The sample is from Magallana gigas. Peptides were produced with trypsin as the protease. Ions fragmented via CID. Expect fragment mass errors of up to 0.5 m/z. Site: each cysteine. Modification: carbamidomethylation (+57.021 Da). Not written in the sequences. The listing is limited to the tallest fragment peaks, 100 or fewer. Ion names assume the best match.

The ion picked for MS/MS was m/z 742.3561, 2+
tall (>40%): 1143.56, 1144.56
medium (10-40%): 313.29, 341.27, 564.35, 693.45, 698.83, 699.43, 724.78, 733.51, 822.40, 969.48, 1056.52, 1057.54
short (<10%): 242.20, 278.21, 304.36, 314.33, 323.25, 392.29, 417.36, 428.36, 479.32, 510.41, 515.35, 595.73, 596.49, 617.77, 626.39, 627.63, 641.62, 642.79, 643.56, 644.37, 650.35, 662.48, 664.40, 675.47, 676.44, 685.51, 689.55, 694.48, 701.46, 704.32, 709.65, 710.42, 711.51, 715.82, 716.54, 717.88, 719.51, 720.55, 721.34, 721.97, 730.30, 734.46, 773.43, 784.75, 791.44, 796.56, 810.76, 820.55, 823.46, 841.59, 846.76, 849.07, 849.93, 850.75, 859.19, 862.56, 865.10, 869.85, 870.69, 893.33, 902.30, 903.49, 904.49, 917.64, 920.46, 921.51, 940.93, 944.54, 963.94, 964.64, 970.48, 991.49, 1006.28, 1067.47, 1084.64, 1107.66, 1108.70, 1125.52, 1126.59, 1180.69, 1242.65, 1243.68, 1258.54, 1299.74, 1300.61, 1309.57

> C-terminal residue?
Arginine, R.

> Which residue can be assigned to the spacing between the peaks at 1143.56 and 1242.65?
The interval measures 99.09 and matches valine (V), residue mass 99.07.

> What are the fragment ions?
304.36  y2
417.36  y3
564.35  y4
693.45  y5
822.40  y6
969.48  y7
1056.52  y8
1143.56  y9
1242.65  y10
1299.74  y11
698.83  y12(2+)
242.20  b3
341.27  b4
428.36  b5
515.35  b6
662.48  b7
791.44  b8
920.46  b9
1067.47  b10
1180.69  b11
1309.57  b12
323.25  b4-18
773.43  b8-18
313.29  a4
733.51  precursor-18(2+)
694.48  y5+i
823.46  y6+i
921.51  b9+i
970.48  y7+i
1057.54  y8+i
1144.56  y9+i
1243.68  y10+i
1300.61  y11+i

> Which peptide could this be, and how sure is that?
SPGVSSFEEFLER
Certainty: almost certain, 99%

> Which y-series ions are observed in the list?
y2, y3, y4, y5, y6, y7, y8, y9, y10, y11 and y12.

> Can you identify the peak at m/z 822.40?
m/z 822.40 is due to y6, that is, the last 6 residues (EEFLER), charge 1+.

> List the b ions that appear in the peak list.
b3, b4, b5, b6, b7, b8, b9, b10, b11 and b12.